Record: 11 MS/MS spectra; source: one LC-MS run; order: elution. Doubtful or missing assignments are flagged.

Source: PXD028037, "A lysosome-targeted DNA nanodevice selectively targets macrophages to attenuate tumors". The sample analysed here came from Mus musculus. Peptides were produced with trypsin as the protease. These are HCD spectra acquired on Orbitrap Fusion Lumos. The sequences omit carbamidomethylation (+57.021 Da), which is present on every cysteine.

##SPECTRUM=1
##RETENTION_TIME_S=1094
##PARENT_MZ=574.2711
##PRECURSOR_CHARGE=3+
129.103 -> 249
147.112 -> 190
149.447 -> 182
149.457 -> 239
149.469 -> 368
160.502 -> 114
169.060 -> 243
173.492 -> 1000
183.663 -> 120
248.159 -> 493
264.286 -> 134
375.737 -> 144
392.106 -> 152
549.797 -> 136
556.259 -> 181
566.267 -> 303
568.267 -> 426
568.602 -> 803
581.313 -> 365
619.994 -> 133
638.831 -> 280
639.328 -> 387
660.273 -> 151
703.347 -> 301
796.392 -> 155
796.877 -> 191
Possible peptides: {"EGEEDGRDQSKLETK": 0.90}
Modifications: none
Calculated monoisotopic mass: 1719.7911 Da
Mass error: +0.2 ppm
Intensity explained: 50%
Order not shown by the fragments: E1-E3, G6-E13
Labelled peaks: 568.602 is parent-H2O 3+ isotope, 248.159 is y2, 568.267 is parent-H2O 3+, 639.328 is y11 2+ isotope, 581.313 is y10 2+, 703.347 is y12 2+, 638.831 is y11 2+, 129.103 is y1-H2O, 169.060 is b2-H2O, 147.112 is y1

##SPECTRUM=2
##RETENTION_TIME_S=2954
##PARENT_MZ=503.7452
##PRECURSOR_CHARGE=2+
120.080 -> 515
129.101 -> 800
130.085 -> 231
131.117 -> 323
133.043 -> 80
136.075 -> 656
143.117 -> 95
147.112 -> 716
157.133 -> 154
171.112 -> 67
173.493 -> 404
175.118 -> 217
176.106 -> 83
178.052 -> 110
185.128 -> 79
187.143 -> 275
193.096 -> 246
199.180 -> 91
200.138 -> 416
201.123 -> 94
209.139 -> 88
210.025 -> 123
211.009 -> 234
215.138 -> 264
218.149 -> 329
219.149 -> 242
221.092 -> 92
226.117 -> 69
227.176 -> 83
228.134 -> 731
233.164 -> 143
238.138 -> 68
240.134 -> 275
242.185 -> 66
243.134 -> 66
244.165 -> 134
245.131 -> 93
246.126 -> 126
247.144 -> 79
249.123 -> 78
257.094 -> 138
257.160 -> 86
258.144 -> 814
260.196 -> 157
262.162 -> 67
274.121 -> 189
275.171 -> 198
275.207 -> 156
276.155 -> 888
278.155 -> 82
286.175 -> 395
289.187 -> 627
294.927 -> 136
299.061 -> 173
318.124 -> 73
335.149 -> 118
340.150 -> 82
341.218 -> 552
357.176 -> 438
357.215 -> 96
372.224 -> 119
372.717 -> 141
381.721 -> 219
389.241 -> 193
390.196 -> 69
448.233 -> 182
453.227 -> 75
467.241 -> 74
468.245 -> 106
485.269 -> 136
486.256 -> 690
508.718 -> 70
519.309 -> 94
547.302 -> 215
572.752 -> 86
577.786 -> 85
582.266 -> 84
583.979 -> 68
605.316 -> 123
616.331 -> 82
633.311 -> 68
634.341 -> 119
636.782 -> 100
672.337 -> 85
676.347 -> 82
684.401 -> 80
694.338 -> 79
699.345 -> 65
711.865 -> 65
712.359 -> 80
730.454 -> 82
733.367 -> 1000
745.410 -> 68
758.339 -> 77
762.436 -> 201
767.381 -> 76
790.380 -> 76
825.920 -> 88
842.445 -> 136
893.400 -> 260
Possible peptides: {"LCGEVICR": 0.90}
Modifications: only the fixed ones
Calculated monoisotopic mass: 1005.4736 Da
Mass error: +2.3 ppm
Intensity explained: 13%
Order not shown by the fragments: none
Labelled peaks: 733.367 is y6, 893.400 is y7, 175.118 is y1, 547.302 is y4, 274.121 is b2, 448.233 is y3, 246.126 is a2, 335.149 is y2, 672.337 is b6, 676.347 is y5, 133.043 is imm. C(cam), 318.124 is y2-NH3

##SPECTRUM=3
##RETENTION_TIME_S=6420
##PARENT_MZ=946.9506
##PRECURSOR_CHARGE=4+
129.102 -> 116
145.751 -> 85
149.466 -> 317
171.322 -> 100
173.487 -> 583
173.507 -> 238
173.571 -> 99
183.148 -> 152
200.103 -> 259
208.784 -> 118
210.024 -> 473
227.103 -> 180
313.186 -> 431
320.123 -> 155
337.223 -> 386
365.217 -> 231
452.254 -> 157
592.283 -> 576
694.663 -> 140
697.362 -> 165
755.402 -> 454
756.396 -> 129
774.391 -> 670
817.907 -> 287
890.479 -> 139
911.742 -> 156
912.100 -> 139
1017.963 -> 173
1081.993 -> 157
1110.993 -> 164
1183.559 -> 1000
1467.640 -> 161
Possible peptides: {"QAIPESEAEDQERDPPSATVSPGPIPESDPADLSPR": 0.60}
Labelled peaks: 1183.559 is y11, 774.391 is y15 2+, 592.283 is y11 2+, 755.402 is y7, 313.186 is b3, 817.907 is y16 2+, 200.103 is b2, 365.217 is PGPI internal, 227.103 is PE internal, 1017.963 is b19-NH3 2+, 697.362 is y13 2+, 1110.993 is b21-NH3 2+

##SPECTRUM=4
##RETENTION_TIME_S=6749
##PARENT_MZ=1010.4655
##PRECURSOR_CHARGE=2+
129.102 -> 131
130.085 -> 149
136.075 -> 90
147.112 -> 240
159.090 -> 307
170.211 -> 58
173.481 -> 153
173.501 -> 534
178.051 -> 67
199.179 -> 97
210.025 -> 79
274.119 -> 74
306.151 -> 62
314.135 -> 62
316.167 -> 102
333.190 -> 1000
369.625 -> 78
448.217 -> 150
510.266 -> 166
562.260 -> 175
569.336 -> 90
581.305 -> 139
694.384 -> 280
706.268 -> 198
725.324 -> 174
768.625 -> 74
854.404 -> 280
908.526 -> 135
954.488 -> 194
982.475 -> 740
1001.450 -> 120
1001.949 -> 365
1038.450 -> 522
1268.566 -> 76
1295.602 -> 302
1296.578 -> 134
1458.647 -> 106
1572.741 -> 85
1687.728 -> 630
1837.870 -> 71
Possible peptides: {"[Gln->pyro-Glu]-QRLEALCQPSEYNDWK": 0.99}
Modifications: cyclisation to pyroglutamate on the N-terminus
Calculated monoisotopic mass: 2018.9156 Da
Mass error: +0.4 ppm
Intensity explained: 77%
Order not shown by the fragments: Q1-E4, P9-E11
Labelled peaks: 333.190 is y2, 982.475 is b8, 1687.728 is b14, 1038.450 is y8, 1001.949 is parent-NH3 2+, 159.090 is imm. W, 1295.602 is b11, 854.404 is b7, 694.384 is b6, 147.112 is y1, 706.268 is PSEYND internal, 562.260 is y4, 725.324 is y5, 510.266 is b4, 448.217 is y3, 130.085 is y1-NH3, 581.305 is b5, 129.102 is y1-H2O, 1001.450 is parent-H2O 2+, 1458.647 is b12, 316.167 is y2-NH3, 136.075 is imm. Y, 274.119 is LC internal, 314.135 is PSE internal

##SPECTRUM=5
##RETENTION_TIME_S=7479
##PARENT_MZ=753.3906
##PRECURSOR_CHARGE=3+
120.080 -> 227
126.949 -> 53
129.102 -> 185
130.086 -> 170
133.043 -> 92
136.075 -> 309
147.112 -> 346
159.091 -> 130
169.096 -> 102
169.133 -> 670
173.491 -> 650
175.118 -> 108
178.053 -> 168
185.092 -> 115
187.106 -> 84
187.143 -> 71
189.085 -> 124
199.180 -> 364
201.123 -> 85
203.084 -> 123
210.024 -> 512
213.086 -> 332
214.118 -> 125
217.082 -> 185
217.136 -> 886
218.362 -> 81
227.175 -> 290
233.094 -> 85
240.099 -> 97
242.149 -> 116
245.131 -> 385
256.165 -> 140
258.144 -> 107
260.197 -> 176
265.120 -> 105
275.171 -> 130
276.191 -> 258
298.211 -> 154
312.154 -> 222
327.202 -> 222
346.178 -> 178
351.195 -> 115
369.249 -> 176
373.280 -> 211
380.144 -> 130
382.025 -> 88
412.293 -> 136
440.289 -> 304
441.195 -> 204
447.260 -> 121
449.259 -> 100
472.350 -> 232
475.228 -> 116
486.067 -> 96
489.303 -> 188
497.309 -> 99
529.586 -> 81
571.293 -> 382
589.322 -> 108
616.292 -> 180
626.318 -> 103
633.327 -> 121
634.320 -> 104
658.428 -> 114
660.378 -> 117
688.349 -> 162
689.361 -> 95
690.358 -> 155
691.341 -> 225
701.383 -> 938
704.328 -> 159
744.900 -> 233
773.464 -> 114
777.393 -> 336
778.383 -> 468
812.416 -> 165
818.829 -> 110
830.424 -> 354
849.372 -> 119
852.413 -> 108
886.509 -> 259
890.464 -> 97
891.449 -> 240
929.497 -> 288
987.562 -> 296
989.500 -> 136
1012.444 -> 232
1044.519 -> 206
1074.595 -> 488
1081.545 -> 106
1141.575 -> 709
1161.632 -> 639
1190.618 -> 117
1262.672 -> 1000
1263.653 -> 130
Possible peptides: {"LLAAALGYSEQPDVEPDTLQK": 0.99}
Modifications: none
Calculated monoisotopic mass: 2257.1478 Da
Mass error: +1.0 ppm
Intensity explained: 35%
Order not shown by the fragments: L6-Y8, S9-Q11, P16-D17, T18-L19
Labelled peaks: 701.383 is y6, 1141.575 is y10, 571.293 is y10 2+, 199.180 is a2, 830.424 is y7, 147.112 is y1, 136.075 is imm. Y, 440.289 is b5, 227.175 is b2, 929.497 is y8, 312.154 is PDV internal, 327.202 is LAAA internal, 1044.519 is y9, 441.195 is PDVE internal, 489.303 is y4, 129.102 is y1-H2O, 369.249 is b4, 130.086 is y1-NH3, 812.416 is y7-H2O, 298.211 is b3, 256.165 is LAA internal, 412.293 is a5, 380.144 is YSE internal, 275.171 is y2, 214.118 is AAA internal, 242.149 is ALG internal, 351.195 is y6 2+, 773.464 is b8, 258.144 is y2-NH3, 626.318 is y11-H2O 2+

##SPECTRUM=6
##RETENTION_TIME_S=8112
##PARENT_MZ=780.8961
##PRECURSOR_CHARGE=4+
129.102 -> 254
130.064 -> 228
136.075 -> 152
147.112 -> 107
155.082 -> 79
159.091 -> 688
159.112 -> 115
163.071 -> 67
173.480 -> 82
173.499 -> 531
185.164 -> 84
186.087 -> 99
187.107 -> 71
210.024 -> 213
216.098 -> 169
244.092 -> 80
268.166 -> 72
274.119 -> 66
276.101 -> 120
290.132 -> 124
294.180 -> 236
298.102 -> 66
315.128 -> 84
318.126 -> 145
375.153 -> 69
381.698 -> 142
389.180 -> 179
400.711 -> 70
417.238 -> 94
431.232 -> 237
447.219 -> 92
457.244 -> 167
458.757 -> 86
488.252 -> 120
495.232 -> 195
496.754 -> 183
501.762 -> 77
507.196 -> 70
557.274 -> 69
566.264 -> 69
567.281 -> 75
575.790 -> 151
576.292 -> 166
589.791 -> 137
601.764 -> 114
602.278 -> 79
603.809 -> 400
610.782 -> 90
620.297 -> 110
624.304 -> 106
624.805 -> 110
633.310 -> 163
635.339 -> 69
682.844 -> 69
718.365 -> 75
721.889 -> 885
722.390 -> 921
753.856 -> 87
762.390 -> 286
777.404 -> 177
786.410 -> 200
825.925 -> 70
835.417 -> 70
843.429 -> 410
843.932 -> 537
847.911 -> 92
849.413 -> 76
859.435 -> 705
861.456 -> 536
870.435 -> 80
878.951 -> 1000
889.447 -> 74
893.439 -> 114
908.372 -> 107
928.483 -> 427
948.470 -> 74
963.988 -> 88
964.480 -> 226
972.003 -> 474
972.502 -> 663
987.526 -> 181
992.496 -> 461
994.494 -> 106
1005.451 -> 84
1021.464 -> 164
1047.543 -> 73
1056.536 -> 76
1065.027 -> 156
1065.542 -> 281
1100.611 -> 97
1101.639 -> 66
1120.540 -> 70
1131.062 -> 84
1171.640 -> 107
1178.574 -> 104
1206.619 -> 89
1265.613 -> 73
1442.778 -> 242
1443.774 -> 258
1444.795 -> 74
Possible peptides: {"DKNHPAVVMWSVANEPSSALKPAAYYFK": 0.98}
Modifications: none
Calculated monoisotopic mass: 3119.5539 Da
Mass error: +0.5 ppm
Intensity explained: 70%
Order not shown by the fragments: D1-H4, P5-V7, P16-S18, P22-A24
Labelled peaks: 878.951 is y16 2+, 722.390 is y13 2+ isotope, 721.889 is y13 2+, 859.435 is y7, 159.091 is imm. W, 972.502 is y18 2+ isotope, 843.932 is y15 2+ isotope, 861.456 is b8, 972.003 is y18 2+, 992.496 is b9, 928.483 is y17 2+, 843.429 is y15 2+, 762.390 is b7, 1443.774 is y13 isotope, 129.102 is y1-H2O, 1442.778 is y13, 431.232 is b8 2+, 294.180 is y2, 786.410 is y14 2+, 495.232 is b4, 496.754 is b9 2+, 987.526 is y8, 777.404 is y14-H2O 2+, 216.098 is NE-CO internal, 457.244 is y3, 633.310 is b11 2+, 1065.027 is y19 2+, 136.075 is imm. Y, 318.126 is MW internal, 381.698 is b7 2+, 589.791 is b10 2+, 290.132 is MW-CO internal, 159.112 is SV-CO internal, 620.297 is y4, 624.805 is b11-NH3 2+, 147.112 is y1, 1171.640 is y10, 624.304 is b11-H2O 2+, 1178.574 is b10, 186.087 is AN internal, 1100.611 is y9, 1206.619 is b23-H2O 2+, 315.128 is ANE internal, 244.092 is NE internal, 870.435 is y16-NH3 2+, 1056.536 is y19-NH3 2+, 718.365 is b13 2+, 1265.613 is b11, 268.166 is PAV internal, 187.107 is SV internal, 682.844 is b12 2+, 566.264 is PAAYY internal, 274.119 is WS internal

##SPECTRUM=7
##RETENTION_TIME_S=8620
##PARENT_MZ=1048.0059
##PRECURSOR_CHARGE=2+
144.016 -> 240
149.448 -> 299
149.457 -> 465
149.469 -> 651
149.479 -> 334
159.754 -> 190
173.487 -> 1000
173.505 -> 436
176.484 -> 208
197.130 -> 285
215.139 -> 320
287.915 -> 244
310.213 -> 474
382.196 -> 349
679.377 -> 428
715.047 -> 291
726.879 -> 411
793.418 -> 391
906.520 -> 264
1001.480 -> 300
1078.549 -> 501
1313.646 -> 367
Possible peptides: {"LTLEGCDVEGDINGFIQSK": 0.90}
Modifications: only the fixed ones
Calculated monoisotopic mass: 2093.9939 Da
Mass error: +1.6 ppm
Intensity explained: 28%
Order not shown by the fragments: L1-T2, L3-E9, G10-I12, G14-K19
Labelled peaks: 1078.549 is y10, 310.213 is b3-H2O, 679.377 is y6, 793.418 is y7, 215.139 is b2, 197.130 is b2-H2O

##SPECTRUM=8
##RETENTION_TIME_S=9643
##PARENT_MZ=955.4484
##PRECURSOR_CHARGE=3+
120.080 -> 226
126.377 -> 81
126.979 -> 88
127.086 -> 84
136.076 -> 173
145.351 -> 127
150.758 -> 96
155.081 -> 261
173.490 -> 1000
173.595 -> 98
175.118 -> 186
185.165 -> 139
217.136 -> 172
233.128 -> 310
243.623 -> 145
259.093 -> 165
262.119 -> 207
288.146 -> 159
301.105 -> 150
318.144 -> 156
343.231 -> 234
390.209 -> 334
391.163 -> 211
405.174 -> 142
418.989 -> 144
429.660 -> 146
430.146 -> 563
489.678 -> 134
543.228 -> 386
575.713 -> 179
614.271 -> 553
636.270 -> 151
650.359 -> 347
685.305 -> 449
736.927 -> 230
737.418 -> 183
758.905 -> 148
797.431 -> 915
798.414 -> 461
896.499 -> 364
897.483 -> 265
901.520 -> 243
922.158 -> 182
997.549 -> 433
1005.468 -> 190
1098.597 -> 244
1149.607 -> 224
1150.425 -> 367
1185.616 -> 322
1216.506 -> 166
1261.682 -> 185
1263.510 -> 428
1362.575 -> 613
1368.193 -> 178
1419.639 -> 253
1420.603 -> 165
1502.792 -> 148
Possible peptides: {"[Gln->pyro-Glu]-QCQDPTGHQDLVGPYSTTVFFISQR": 0.90}
Modifications: cyclisation to pyroglutamate on the N-terminus
Calculated monoisotopic mass: 2863.3235 Da
Mass error: -0.1 ppm
Intensity explained: 37%
Order not shown by the fragments: Q1-D10, G13-Y15, F21-I22, S23-Q24
Labelled peaks: 797.431 is y6, 1362.575 is b12, 997.549 is y8, 1263.510 is b11, 1150.425 is b10, 896.499 is y7, 650.359 is y5, 390.209 is y3, 1185.616 is y10, 1098.597 is y9, 120.080 is imm. F, 175.118 is y1, 575.713 is b10 2+, 136.076 is imm. Y, 318.144 is GPY internal, 636.270 is PTGHQD internal, 405.174 is GPYS internal

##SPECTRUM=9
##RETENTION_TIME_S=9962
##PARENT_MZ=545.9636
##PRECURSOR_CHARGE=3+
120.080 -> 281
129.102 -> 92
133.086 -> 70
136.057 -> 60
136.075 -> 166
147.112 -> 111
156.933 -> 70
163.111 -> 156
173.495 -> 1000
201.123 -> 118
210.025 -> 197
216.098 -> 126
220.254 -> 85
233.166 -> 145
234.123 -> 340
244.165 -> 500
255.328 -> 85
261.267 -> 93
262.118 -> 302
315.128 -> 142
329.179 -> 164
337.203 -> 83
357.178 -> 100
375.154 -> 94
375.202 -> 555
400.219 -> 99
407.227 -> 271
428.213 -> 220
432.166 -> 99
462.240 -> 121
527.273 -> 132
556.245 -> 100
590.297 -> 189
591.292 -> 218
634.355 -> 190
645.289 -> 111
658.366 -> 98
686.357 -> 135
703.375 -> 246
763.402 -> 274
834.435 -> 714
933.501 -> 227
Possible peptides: {"NFISQIVAENLYPK": 0.99}
Modifications: none
Calculated monoisotopic mass: 1634.8668 Da
Mass error: +1.3 ppm
Intensity explained: 65%
Order not shown by the fragments: N1-F2, N10-L11
Labelled peaks: 834.435 is y7, 375.202 is b3, 244.165 is y2, 234.123 is a2, 262.118 is b2, 120.080 is imm. F, 763.402 is y6, 407.227 is y3, 703.375 is b6, 933.501 is y8, 428.213 is AENL internal, 634.355 is y5, 590.297 is b5, 136.075 is imm. Y, 329.179 is ISQ internal, 315.128 is AEN internal, 686.357 is b6-NH3, 216.098 is SQ internal, 462.240 is b4, 201.123 is IS internal, 147.112 is y1, 357.178 is ENL internal, 129.102 is y1-H2O

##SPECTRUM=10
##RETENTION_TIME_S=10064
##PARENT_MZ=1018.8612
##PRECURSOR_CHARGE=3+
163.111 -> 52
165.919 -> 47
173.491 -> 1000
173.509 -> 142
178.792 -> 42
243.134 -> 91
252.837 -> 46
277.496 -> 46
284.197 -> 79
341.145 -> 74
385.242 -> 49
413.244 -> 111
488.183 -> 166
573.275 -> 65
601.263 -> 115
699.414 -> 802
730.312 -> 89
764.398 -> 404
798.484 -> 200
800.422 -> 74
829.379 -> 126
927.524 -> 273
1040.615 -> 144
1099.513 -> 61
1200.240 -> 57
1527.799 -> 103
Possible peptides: {"GILEINETSSVLEAAPDQM[Oxidation]IEVPNSIIR": 0.90}
Modifications: oxidation on M19
Calculated monoisotopic mass: 3053.5591 Da
Mass error: +0.9 ppm
Intensity explained: 59%
Order not shown by the fragments: G1-L3, I5-A15, P16-M19, P23-R28
Labelled peaks: 699.414 is y6, 764.398 is y13 2+, 927.524 is y8, 798.484 is y7, 488.183 is PDQM[Oxidation] internal, 1040.615 is y9, 601.263 is PDQM[Oxidation]I internal, 413.244 is b4, 1527.799 is b15, 243.134 is LE internal, 730.312 is PDQM[Oxidation]IE internal, 284.197 is b3, 341.145 is PDQ internal

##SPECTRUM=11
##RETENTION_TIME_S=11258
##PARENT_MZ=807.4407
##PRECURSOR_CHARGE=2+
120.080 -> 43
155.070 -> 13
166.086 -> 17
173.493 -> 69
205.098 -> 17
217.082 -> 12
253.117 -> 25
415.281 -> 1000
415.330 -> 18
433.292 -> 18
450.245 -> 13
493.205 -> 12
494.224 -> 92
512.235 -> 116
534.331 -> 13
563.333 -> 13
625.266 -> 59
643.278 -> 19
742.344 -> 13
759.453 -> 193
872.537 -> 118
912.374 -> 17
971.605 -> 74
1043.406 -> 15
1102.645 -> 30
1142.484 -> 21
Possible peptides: {"[Gln->pyro-Glu]-QLADTMVLPVIQFR": 0.90}
Modifications: cyclisation to pyroglutamate on the N-terminus
Calculated monoisotopic mass: 1612.8647 Da
Mass error: +1.3 ppm
Intensity explained: 38%
Order not shown by the fragments: Q1-T5, P9-V10, Q12-R14
Labelled peaks: 759.453 is y6, 872.537 is y7, 512.235 is b5, 494.224 is b5-H2O, 971.605 is y8, 625.266 is b6-H2O, 120.080 is imm. F, 1102.645 is y9, 643.278 is b6, 450.245 is y3, 742.344 is b7, 563.333 is y4